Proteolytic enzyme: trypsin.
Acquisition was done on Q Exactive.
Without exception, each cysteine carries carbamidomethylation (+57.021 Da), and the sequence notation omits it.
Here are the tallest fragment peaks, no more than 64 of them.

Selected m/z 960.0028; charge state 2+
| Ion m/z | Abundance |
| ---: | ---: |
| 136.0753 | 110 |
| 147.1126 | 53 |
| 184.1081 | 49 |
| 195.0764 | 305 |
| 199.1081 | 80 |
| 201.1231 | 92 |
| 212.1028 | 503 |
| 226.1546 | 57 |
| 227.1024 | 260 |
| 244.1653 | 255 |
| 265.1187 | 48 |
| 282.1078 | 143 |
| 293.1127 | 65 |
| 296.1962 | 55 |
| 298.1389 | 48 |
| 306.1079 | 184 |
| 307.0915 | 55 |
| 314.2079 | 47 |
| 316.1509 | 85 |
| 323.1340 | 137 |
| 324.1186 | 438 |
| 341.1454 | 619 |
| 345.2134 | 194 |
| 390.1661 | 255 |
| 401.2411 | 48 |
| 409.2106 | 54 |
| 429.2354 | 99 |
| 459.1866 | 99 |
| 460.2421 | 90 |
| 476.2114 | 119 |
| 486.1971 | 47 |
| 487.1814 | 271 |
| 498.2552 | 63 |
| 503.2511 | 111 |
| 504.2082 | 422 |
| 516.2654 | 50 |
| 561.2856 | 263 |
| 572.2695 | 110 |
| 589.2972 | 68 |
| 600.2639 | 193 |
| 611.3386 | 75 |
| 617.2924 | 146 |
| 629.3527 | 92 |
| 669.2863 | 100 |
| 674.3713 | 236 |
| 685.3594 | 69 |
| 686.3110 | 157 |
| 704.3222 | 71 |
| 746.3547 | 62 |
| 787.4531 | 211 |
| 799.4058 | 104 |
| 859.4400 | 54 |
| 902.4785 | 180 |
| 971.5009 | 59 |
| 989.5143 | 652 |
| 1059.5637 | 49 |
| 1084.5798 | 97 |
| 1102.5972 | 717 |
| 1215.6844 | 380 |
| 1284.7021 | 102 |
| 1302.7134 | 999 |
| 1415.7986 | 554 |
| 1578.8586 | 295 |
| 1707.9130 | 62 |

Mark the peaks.
147.11 -> y1; 244.17 -> y2; 345.21 -> y3; 460.24 -> y4; 561.29 -> y5; 674.37 -> y6; 787.45 -> y7; 902.48 -> y8; 989.51 -> y9; 1102.60 -> y10; 1215.68 -> y11; 1302.71 -> y12; 1415.80 -> y13; 1578.86 -> y14; 1707.91 -> y15; 212.10 -> b2; 341.15 -> b3; 504.21 -> b4; 617.29 -> b5; 704.32 -> b6; 226.15 -> y2-H2O; 971.50 -> y9-H2O; 1084.58 -> y10-H2O; 1284.70 -> y12-H2O; 195.08 -> b2-NH3; 323.13 -> b3-H2O; 324.12 -> b3-NH3; 486.20 -> b4-H2O; 487.18 -> b4-NH3; 600.26 -> b5-NH3; 686.31 -> b6-H2O; 184.11 -> a2; 476.21 -> a4; 589.30 -> a5; 199.11 -> internal-TP; 201.12 -> internal-LS; 227.10 -> internal-PE; 265.12 -> internal-EY-CO; 293.11 -> internal-EY; 296.20 -> internal-LSL-H2O; 298.14 -> internal-LSD-H2O; 314.21 -> internal-LSL; 316.15 -> internal-LSD; 390.17 -> internal-PEY; 401.24 -> internal-SLLS; 429.24 -> internal-LLSD; 503.25 -> internal-PEYL; 136.08 -> Y immonium

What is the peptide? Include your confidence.
NPEYLSLLSDILTDTPK (99%)

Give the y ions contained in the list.
y1, y2, y3, y4, y5, y6, y7, y8, y9, y10, y11, y12, y13, y14 and y15.

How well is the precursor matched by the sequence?
From the calculated m/z, 960.0040, an error of -1.3 ppm follows.